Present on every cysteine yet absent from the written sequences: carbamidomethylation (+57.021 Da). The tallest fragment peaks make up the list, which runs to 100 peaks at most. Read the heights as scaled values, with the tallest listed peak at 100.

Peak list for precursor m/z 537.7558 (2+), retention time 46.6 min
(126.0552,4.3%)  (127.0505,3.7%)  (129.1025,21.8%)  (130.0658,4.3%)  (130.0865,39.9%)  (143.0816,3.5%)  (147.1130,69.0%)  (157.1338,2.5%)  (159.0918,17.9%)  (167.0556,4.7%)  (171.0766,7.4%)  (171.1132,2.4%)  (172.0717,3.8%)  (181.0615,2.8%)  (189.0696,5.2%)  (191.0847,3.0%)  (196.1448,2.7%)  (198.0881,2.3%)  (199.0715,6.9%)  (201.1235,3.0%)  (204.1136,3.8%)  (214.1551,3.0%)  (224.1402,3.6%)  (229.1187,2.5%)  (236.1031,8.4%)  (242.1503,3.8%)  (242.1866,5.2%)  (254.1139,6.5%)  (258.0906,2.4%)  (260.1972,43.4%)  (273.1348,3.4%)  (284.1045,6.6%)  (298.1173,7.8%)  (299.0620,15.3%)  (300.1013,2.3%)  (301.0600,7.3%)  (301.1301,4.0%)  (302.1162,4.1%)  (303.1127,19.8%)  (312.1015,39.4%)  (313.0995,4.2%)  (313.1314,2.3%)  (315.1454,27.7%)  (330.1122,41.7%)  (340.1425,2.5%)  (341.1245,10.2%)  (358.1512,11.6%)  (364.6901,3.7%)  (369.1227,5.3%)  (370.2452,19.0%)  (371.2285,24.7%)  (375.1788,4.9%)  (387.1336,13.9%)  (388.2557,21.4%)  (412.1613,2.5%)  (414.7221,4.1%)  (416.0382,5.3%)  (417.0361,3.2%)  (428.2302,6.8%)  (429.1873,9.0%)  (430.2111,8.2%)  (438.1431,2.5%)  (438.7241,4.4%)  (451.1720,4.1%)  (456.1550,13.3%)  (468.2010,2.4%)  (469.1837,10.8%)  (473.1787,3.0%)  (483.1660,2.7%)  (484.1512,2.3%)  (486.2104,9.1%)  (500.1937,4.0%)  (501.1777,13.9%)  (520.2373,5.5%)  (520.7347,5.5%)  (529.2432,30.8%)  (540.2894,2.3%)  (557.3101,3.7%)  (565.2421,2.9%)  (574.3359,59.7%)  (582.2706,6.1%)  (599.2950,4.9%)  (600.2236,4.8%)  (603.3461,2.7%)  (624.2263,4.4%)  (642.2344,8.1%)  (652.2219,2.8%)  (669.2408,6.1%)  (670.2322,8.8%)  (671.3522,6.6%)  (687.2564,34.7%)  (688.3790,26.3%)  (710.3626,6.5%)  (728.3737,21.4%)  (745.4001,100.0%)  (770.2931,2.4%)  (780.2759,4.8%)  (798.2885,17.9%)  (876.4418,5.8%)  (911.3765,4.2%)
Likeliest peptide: (pyro)-QSMGNWQIK
Estimated confidence: confident
Formula: C47H71N13O14S
Calculated monoisotopic mass: 1073.4964 Da
Mass error: +0.6 ppm
From protein: Prelamin-A/C (LMNA, P02545)
Species: Homo sapiens
Order not fixed by the main ion series: Q1-S2
Ions assigned: y6 745.4001, y1 147.1130, y4 574.3359, y2 260.1972, b3 330.1122, y1-NH3 130.0865, b3-H2O 312.1015, b6 687.2564, p-NH3++ 529.2432, internal WQ 315.1454, y5 688.3790, y3-NH3 371.2285, y1-H2O 129.1025, y6-NH3 728.3737, y3 388.2557, internal MGN 303.1127, y3-H2O 370.2452, Imm-W 159.0918, b7-NH3 798.2885, b5 501.1777, b4 387.1336, internal GNW 358.1512, internal GNWQ 486.2104, internal NWQ 429.1873, b6-NH3 670.2322, y7-NH3++ 430.2111, a2 171.0766, b2 199.0715, internal WQI 428.2302, y5-NH3 671.3522, b6-H2O 669.2408, y7 876.4418, b4-H2O 369.1227, y2-H2O 242.1866, internal MG 189.0696, y7++ 438.7241, b8-NH3 911.3765, a3 302.1162, internal NW 301.1301, internal GN 172.0717, internal QI 242.1503, y4-NH3 557.3101, y6-NH3++ 364.6901, internal NW-CO 273.1348, internal QI-CO 214.1551, a5 473.1787, b2-H2O 181.0615, b5-H2O 483.1660, b5-NH3 484.1512

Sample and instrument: Material from Homo sapiens was analysed. Fragmentation type: HCD.